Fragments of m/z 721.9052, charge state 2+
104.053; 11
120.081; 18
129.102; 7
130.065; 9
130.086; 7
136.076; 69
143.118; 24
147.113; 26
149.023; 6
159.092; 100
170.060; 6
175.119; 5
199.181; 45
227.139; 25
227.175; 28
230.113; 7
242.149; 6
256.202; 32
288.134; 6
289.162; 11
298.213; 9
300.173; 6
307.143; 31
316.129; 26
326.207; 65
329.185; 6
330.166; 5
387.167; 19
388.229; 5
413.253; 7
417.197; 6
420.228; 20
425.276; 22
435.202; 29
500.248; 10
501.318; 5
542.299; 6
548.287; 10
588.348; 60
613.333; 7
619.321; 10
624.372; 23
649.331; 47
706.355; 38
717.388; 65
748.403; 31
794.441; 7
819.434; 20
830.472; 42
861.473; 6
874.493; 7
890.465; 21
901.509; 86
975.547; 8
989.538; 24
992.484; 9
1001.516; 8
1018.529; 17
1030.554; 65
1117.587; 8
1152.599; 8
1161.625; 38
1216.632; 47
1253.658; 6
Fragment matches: imm(W) = 159.092, y8 = 901.509, y9 = 1030.554, y6 = 717.388, y5 = 588.348, y10 = 1216.632, a2 = 199.181, y7 = 830.472, b2 = 227.175, int WE = 316.129, int WEA = 387.167, y2 = 289.162, int LWEA = 500.248, b5 = 613.333, b3 = 413.253, b4 = 542.299, int LW = 300.173, int WE-CO = 288.134, y3 = 388.229, int LES = 330.166, y4 = 501.318, y1 = 175.119
Assignment: LLWEALESLVNR (99%)
Modified residues: none; Precursor mass error: +2.0 ppm; Intensity explained: 45%; Bond coverage: 10 of 11; Source protein: Inverted formin-2 (INF2, Q27J81); Residues: 310-321; Measured neutral mass: 1441.796 Da; Order not shown by the fragments: none
Probably mixed in: MSSELFTLTYGALVTQLC[Carbamidomethyl]K, 3+, precursor 721.37. Ions: y1 = 147.113, y2 = 307.143, y3 = 420.228, y4 = 548.287, y5 = 649.331, y6 = 748.403, y9 = 989.538, y11 = 1253.658

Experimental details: The biological source of the sample is Homo sapiens. The sample: run type: fraction series; strain: Hep3B; material: cells; health: hepatocellular carcinoma; method: Q Exactive, data-dependent LC-MS/MS; fraction: fraction 21. MS/MS fragmentation: HCD.